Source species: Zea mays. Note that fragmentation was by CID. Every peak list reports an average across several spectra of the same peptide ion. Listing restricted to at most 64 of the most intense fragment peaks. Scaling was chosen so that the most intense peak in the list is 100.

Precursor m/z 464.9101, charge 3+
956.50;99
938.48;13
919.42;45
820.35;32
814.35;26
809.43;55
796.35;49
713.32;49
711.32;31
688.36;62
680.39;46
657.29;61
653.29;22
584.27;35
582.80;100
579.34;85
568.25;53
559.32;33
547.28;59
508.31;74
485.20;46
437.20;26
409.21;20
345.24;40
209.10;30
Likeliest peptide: DIAHFETAYVVK, high
Chemical formula: C65H97N15O19
Matched intensity: 72%
Cleavages seen: 8 of 11
Explained peaks: y3 345.24, y4 508.31, y5 579.34, y6 680.39, y7 809.43, y8 956.50, y9²⁺ 547.28, y10²⁺ 582.80, b4 437.20, b5 584.27, b6 713.32, b7 814.35, y8-H2O 938.48, b7-H2O 796.35, a4 409.21, int. AH 209.10, int. AHFE 485.20